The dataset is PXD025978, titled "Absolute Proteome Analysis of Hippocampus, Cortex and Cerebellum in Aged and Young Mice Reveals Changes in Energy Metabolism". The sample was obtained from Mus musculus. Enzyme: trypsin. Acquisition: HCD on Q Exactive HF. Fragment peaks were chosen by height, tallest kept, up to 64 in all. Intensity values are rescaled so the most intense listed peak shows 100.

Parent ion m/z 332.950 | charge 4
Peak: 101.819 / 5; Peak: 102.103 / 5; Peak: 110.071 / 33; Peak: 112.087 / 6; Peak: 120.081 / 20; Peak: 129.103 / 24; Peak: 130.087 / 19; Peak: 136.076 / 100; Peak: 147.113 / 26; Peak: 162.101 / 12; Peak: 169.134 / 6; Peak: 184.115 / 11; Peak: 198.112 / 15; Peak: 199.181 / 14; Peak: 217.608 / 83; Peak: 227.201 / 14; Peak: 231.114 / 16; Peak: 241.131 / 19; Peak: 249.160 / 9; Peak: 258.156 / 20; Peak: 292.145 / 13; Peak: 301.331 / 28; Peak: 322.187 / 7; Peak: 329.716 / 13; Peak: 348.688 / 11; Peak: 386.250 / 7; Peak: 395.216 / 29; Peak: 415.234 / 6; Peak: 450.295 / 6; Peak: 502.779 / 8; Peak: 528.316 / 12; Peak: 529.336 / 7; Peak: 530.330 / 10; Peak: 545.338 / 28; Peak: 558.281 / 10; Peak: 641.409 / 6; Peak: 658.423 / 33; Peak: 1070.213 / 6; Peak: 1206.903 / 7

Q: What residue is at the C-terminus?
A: K, lysine.

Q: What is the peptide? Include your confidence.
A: TRHYLLLREK 99%

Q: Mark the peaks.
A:
* 110.07 = immonium H
* 112.09 = immonium R-NH3
* 129.10 = y1-H2O
* 130.09 = y1-NH3
* 136.08 = immonium Y
* 147.11 = y1
* 198.11 = b3++
* 241.13 = b2-NH3
* 258.16 = b2
* 329.72 = y5++
* 395.22 = b3
* 415.23 = y3-NH3
* 528.32 = y4-NH3
* 545.34 = y4
* 558.28 = b4
* 641.41 = y5-NH3
* 658.42 = y5

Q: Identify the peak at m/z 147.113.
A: That's y1 at m/z 147.113, in other words the last residue (K), charge 1+.